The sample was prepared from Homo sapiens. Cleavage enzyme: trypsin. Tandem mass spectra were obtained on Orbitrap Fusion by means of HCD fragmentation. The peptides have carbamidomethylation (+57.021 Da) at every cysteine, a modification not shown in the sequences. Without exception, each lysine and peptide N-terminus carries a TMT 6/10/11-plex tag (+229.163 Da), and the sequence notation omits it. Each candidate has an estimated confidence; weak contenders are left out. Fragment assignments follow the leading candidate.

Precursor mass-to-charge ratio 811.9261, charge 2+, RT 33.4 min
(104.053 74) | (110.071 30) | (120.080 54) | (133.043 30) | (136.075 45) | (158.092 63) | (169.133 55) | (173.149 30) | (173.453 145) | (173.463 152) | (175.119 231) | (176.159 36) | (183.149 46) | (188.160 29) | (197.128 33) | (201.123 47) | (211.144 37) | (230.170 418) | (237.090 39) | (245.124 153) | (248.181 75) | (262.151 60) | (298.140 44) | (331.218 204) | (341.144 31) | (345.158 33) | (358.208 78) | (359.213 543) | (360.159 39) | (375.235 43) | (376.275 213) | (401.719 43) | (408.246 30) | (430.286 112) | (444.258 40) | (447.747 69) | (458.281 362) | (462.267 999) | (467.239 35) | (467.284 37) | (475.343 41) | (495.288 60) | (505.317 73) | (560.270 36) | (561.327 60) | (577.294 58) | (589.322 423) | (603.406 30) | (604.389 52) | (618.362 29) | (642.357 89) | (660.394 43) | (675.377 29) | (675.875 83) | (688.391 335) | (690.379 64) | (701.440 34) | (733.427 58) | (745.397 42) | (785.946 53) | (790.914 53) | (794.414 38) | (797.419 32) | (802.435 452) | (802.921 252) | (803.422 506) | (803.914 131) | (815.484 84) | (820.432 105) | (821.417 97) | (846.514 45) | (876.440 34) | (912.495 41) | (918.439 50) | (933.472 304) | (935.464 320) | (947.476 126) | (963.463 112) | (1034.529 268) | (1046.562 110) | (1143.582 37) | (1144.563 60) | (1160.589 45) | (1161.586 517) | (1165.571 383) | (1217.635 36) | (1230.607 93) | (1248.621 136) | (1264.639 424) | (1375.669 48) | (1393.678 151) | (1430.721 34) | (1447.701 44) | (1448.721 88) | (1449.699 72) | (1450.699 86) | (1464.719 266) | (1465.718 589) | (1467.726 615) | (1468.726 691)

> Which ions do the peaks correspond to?
y1 +R	175.119
y2 +S	262.151
y3 +L	375.235
y4 +S	462.267
y5 +N(deam)	577.294
y6 +L	690.379
y7 +M	821.417
y8 +N	935.464
y9 +V	1034.529
y10 +M	1165.571
y11 +V	1264.639
b1 +E	359.213
b2 +V	458.281
b3 +M	589.322
b4 +V	688.391
b5 +N	802.435
b6 +M	933.472
b7 +L	1046.562
b8 +N(deam)	1161.586
b9 +S	1248.621
b11 +LS	1448.721
y1-NH3	158.092
y2-NH3	245.124
y3-NH3	358.208
y4-H2O	444.258
y5-NH3	560.270
y8-NH3	918.439
b8-H2O	1143.582
b8-NH3	1144.563
b9-H2O	1230.607
b11-H2O	1430.721
a1	331.218
a2	430.286
a3	561.327
a4	660.394
precursor-H2O^2	802.921
int. SL	201.123
int. MVN	345.158
int. MLN(deam)	360.159
M immonium	104.053
whole tag	230.170

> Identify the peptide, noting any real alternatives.
EVMVNMLN(deam)SLSR
Assignment confidence: 0.99